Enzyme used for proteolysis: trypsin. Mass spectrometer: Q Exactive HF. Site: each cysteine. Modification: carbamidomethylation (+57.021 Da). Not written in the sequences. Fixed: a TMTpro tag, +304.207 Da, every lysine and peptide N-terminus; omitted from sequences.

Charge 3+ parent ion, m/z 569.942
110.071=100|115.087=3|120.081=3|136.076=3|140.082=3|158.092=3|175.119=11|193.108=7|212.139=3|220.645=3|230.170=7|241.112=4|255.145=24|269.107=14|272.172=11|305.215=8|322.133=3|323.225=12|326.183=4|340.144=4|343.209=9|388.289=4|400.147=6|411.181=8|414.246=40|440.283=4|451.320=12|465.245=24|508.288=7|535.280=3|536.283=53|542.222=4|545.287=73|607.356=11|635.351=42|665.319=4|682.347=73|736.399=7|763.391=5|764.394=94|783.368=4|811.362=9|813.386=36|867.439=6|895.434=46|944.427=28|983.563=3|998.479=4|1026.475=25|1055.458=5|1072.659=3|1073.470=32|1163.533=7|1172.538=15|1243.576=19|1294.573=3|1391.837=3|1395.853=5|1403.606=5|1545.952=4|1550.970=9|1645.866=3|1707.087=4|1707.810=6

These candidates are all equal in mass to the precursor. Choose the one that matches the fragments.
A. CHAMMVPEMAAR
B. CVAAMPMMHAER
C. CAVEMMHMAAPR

The answer is C. The counts of b and y ions that match are 3 for A, 5 for B and 19 for C.

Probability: 99%
Annotated peaks: {"110.071": "imm(H)", "764.394": "b4", "545.287": "y5", "682.347": "y6", "536.283": "b2", "895.434": "b5", "635.351": "b3", "414.246": "y4", "813.386": "y7", "1073.470": "y9", "944.427": "y8", "1026.475": "b6", "255.145": "y2-NH3", "465.245": "b1", "1243.576": "y11", "1172.538": "y10", "269.107": "MH internal", "272.172": "y2", "607.356": "a3", "175.119": "y1", "343.209": "y3", "411.181": "HMAA internal", "305.215": "intact tag", "1163.533": "b7", "736.399": "a4", "508.288": "a2", "867.439": "a5", "400.147": "MMH internal", "1707.810": "parent", "1055.458": "y9-H2O", "998.479": "a6", "326.183": "y3-NH3", "241.112": "MH-CO internal", "340.144": "HMA internal", "665.319": "y6-NH3", "158.092": "y1-NH3", "1294.573": "b8"}